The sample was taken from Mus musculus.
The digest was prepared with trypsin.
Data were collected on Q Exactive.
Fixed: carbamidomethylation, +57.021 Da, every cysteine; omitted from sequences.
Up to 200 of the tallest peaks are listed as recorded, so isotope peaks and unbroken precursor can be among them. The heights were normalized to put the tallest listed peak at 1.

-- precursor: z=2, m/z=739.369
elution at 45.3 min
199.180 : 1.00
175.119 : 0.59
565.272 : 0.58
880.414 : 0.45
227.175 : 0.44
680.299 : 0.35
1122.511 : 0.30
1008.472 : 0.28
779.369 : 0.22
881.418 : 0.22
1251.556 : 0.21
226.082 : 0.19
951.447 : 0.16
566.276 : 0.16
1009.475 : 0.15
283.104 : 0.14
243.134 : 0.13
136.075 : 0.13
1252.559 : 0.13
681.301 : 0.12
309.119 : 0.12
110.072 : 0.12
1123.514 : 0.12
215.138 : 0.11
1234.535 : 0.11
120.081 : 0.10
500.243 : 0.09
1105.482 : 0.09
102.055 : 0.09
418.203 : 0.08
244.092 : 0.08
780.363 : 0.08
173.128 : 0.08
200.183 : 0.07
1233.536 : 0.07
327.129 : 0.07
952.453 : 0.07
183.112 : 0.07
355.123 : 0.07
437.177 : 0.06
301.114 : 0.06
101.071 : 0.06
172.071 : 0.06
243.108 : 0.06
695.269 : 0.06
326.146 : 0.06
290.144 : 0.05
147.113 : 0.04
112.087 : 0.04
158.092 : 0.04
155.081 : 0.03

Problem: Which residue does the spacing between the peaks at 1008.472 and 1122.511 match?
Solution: Taking the difference yields 114.039, in agreement with asparagine (N), residue mass 114.043.

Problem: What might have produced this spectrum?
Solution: LLENGATVDFQDR
Confidence in the match: 99%

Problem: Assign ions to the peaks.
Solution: 175.119 y1; 290.144 y2; 418.203 y3; 565.272 y4; 680.299 y5; 779.369 y6; 880.414 y7; 951.447 y8; 1008.472 y9; 1122.511 y10; 1251.556 y11; 227.175 b2; 158.092 y1-NH3; 1105.482 y10-NH3; 1233.536 y11-H2O; 1234.535 y11-NH3; 199.180 a2; 172.071 int NG; 215.138 int LE-CO; 226.082 int EN-H2O; 243.108 int NGA; 243.134 int LE; 244.092 int EN; 283.104 int ENG-H2O; 301.114 int ENG; 101.071 immonium Q; 102.055 immonium E; 112.087 immonium R-NH3; 120.081 immonium F; 200.183 a2 isotope; 566.276 y4 isotope; 681.301 y5 isotope; 881.418 y7 isotope; 952.453 y8 isotope; 1009.475 y9 isotope; 1123.514 y10 isotope; 1252.559 y11 isotope

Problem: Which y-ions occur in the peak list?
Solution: y1, y2, y3, y4, y5, y6, y7, y8, y9, y10 and y11.